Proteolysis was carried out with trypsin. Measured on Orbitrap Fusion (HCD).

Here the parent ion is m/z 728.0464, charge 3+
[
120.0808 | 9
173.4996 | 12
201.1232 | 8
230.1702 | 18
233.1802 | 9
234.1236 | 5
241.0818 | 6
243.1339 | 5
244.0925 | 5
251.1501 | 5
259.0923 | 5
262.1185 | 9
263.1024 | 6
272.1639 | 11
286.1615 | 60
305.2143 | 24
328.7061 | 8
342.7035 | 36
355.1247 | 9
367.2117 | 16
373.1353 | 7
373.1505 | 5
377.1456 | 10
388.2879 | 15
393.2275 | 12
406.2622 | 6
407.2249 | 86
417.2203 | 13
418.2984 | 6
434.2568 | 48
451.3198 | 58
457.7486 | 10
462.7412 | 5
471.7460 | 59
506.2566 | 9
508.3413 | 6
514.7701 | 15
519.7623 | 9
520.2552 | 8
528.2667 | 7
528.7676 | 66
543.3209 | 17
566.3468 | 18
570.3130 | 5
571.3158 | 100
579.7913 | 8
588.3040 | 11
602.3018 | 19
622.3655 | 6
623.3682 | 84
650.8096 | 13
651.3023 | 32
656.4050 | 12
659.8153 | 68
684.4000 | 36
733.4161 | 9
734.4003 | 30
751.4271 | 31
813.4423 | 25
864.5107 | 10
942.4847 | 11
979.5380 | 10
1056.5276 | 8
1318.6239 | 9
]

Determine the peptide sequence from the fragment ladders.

Since the precursor at m/z 728.0464 has charge 3+, its neutral mass is 2181.117 Da.

y series, read from the C-terminus, beginning at water plus a proton (19.018):
y1 451.3198: +432.3020 = K(+304.21)
y2 566.3468: +115.0270 = D
y3 623.3682: +57.0214 = G
y4 751.4271: +128.0589 = Q
y5 864.5107: +113.0836 = L/I
y6 979.5380: +115.0273 = D
Last y ion to MH+: 1202.59 = unidentified residues

b series, read from the N-terminus, starting from a proton (1.007):
b1 434.2568: +433.2495 = E with the terminal +304.21
b2 571.3158: +137.0590 = H
b3 684.4000: +113.0842 = L/I
b4 813.4423: +129.0423 = E
b5 942.4847: +129.0424 = E
b6 1056.5276: +114.0429 = N
b8 1318.6239: +262.0963 = maybe D + F, or M + M; order not shown

The complement of y 979.5380 lies 147.07 from b 1056.5276: F

The peptide [TMTpro]-EHLEENFDIQGDK[TMTpro] is the match, with a theoretical mass of 2181.120 Da. The ladders do not distinguish L from I.

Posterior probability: 0.99
Identified fragments: 451.3198 is y1, 566.3468 is y2, 623.3682 is y3, 751.4271 is y4, 864.5107 is y5, 979.5380 is y6, 434.2568 is b1, 571.3158 is b2, 286.1615 is b2^2, 684.4000 is b3, 342.7035 is b3^2, 813.4423 is b4, 407.2249 is b4^2, 942.4847 is b5, 471.7460 is b5^2, 1056.5276 is b6, 528.7676 is b6^2, 602.3018 is b7^2, 1318.6239 is b8, 659.8153 is b8^2, 733.4161 is y4-18, 734.4003 is y4-17, 367.2117 is y4-18^2, 462.7412 is b5-18^2, 519.7623 is b6-18^2, 520.2552 is b6-17^2, 650.8096 is b8-18^2, 651.3023 is b8-17^2, 406.2622 is a1, 543.3209 is a2, 656.4050 is a3, 234.1236 is int(NF-28), 241.0818 is int(EE-18), 243.1339 is int(LE), 244.0925 is int(EN), 251.1501 is int(HL), 259.0923 is int(EE), 262.1185 is int(NF), 263.1024 is int(FD), 355.1247 is int(EEN-18), 373.1353 is int(EEN), 377.1456 is int(NFD), 120.0808 is Imm-F, 305.2143 is whole tag